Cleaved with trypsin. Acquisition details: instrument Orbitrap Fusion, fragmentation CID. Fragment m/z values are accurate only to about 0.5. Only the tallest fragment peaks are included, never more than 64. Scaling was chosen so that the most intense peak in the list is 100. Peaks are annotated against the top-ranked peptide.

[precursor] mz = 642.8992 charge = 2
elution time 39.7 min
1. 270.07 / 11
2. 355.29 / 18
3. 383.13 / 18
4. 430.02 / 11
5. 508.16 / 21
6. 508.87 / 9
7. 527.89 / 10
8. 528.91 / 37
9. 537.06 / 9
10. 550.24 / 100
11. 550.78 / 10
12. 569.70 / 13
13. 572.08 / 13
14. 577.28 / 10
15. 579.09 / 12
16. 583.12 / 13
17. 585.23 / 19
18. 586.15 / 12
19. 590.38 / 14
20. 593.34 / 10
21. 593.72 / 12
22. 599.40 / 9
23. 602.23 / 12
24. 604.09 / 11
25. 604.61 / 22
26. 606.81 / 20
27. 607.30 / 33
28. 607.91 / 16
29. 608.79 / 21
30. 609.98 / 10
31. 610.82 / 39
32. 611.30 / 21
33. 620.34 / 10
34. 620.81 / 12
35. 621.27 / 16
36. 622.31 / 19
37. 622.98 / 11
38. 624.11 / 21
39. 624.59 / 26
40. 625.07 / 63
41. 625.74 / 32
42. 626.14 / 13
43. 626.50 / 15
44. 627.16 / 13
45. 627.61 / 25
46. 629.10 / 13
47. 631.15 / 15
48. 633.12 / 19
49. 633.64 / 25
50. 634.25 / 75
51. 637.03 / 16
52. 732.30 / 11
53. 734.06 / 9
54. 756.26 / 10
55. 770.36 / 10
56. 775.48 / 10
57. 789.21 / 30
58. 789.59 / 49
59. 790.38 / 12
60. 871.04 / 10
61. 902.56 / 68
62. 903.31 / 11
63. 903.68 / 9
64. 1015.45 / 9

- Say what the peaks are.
  732.30 = y7; 789.59 = y8 +G; 902.56 = y9 +I; 1015.45 = y10 +I; 270.07 = b3 +VGL; 383.13 = b4 +I; 355.29 = a4; 634.25 = precursor-H2O^2+

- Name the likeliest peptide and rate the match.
  * VGLIIGKGGETIK (confidence 99%)

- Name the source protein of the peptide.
  (thale cress) hypothetical protein (AT9943_LOCUS7709, A0A7G2EB68), residues 237 to 249; it is shared, with other genes numbering 3.

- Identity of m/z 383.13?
  What appears at m/z 383.13 is b4, namely the first 4 residues (VGLI), charge 1+.

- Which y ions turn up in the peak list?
  y7, y8, y9 and y10.